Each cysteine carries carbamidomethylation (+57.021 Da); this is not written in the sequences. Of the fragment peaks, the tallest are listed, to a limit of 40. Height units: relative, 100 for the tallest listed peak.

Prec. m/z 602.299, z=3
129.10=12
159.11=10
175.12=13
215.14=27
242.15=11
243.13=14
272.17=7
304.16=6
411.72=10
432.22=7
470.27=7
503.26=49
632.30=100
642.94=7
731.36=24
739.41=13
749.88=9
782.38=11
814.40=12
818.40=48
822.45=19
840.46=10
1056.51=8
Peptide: LEARPTATM[+15.9949]SVEAQER, very strong
Molecular formula: C73H125N23O28S | Intensity explained: 82% | Protein match: RNA polymerase-binding transcription factor DksA (dksA, B8H0C0)
Assigned peaks:
129.10=12 (n/a)
159.11=10 (n/a)
175.12=13 (y1)
215.14=27 (a2)
242.15=11 (n/a)
243.13=14 (b2)
272.17=7 (n/a)
304.16=6 (y2)
411.72=10 (b8-H2O(2+))
432.22=7 (y3)
470.27=7 (b4)
503.26=49 (y4)
632.30=100 (y5)
642.94=7 (n/a)
731.36=24 (y6)
739.41=13 (b7)
749.88=9 (n/a)
782.38=11 (n/a)
814.40=12 (n/a)
818.40=48 (y7)
822.45=19 (b8-H2O)
840.46=10 (b8)
1056.51=8 (b10-H2O)

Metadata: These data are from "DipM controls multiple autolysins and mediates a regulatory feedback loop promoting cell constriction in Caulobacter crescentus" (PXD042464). Source organism: Caulobacter vibrioides. Sample details: strain: NA1000 derivative; material: cells; extract: anti-FLAG co-immunoprecipitation after formaldehyde crosslinking. The proteins underwent trypsin digestion. Acquisition details: instrument Q Exactive Plus, fragmentation HCD.